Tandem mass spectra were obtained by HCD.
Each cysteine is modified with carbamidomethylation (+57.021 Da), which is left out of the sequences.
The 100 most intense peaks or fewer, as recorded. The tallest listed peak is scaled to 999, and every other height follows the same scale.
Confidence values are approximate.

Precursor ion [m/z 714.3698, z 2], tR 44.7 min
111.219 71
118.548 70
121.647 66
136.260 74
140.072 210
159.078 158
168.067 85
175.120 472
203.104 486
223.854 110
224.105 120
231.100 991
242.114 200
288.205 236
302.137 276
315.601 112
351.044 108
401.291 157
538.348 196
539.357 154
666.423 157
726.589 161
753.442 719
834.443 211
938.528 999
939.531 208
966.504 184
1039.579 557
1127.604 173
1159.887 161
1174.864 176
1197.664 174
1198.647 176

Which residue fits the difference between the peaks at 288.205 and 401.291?
The peaks are 113.086 apart, matching leucine or isoleucine (L/I) with residue mass 113.084.

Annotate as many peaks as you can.
y1 175.120, y2 288.205, y3 401.291, y4 538.348, y6 753.442, y8 938.528, y9 1039.579, b2 231.100, b3 302.137, a2 203.104, internal-AS 159.078, y8 isotope 939.531

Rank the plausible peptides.
TEASTGQSQHLIR - confident, 99%

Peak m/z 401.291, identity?
m/z 401.291 is labelled y3, which refers to the last 3 residues (LIR), charge 1+.